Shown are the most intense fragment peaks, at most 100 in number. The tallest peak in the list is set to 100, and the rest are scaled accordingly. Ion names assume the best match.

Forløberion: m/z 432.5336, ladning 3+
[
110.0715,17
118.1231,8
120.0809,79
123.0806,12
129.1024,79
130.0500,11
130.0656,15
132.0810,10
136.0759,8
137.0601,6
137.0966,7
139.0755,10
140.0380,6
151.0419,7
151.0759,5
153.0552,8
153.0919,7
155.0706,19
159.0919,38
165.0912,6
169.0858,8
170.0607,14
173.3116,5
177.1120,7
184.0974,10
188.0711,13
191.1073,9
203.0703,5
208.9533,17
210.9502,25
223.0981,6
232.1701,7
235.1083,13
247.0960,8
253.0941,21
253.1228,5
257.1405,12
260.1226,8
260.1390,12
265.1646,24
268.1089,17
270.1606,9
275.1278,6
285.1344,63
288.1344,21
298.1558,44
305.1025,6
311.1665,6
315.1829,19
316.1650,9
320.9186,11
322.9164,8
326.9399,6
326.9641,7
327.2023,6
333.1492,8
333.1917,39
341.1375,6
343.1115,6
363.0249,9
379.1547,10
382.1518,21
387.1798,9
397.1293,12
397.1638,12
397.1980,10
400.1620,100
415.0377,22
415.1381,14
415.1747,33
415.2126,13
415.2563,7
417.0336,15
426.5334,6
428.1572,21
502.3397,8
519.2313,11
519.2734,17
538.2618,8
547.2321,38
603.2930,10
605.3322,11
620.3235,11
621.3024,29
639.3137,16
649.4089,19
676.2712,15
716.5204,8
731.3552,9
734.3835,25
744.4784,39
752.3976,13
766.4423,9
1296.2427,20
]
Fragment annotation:
333.1917: y2 +KW
519.2734: y3 +W
260.1390: y3²⁺
620.3235: y4 +T
285.1344: b2 +FH
400.1620: b3 +D
547.2321: b4 +F
676.2712: b5 +E
315.1829: y2-H2O
316.1650: y2-NH3
603.2930: y4-NH3
731.3552: y5-H2O
382.1518: b3-H2O
257.1405: a2
519.2313: a4
426.5334: parent-H2O³⁺
110.0715: immonium H
120.0809: immonium F
159.0919: immonium W
Proposed peptide: FHDFETWKW (0.99)
Error: +1.4 ppm
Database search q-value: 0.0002
Source protein: Chloride channel CLIC-like protein 1 (CLCC1, Q96S66)
Location: 164-172
Protein's organism: Homo sapiens
Stretches of unproven order: F1-H2, K8-W9

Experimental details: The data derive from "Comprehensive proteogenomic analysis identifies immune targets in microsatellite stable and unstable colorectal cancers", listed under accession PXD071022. Sampled organism(s): Homo sapiens. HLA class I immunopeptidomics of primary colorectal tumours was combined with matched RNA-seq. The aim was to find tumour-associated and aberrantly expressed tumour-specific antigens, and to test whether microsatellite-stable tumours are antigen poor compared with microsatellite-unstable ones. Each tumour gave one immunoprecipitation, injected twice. Conditions of this sample: material: primary tumor tissue (colon); clinical group: colorectal adenocarcinoma; extract: HLA class I peptides (W6/32 immunoprecipitation). These peptides were analyzed without prior protease digestion. Instrument used: Orbitrap Ascend.